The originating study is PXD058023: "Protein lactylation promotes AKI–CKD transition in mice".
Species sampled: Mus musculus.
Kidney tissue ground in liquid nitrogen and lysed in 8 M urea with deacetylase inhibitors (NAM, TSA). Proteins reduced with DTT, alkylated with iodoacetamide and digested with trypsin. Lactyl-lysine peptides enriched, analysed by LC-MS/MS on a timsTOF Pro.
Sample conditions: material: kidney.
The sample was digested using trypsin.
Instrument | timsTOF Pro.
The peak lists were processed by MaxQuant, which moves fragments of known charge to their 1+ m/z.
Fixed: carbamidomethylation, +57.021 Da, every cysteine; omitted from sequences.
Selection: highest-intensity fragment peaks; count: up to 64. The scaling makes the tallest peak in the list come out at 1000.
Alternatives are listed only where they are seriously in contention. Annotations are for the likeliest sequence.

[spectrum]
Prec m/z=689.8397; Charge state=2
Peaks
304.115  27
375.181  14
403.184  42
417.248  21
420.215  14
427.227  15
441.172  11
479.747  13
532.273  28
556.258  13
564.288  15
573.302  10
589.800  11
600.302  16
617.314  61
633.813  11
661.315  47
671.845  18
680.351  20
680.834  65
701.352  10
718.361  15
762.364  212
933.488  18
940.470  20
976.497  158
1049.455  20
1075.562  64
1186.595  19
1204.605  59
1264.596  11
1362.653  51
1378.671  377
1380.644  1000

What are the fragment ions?
ion	m/z
y3	417.25
y4	532.27
y5	661.32
y6	762.36
y7	976.50
y8	1075.56
y9	1204.61
b3	304.12
b4	403.18
b5	617.31
b6	718.36
y7-H2O++	479.75
y9-H2O	1186.60
precursor-H2O++	680.83
precursor	1378.67

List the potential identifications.
* SSEVK[hydroxyisobutyryl]TEDELR - probable, 90%

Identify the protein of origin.
Methylglutaconyl-CoA hydratase, mitochondrial (Auh, Q9JLZ3), residues 43 to 53.

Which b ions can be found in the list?
b3, b4, b5 and b6.

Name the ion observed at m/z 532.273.
The signal at m/z 532.273 is annotated y4: the last 4 residues (DELR), charge 1+.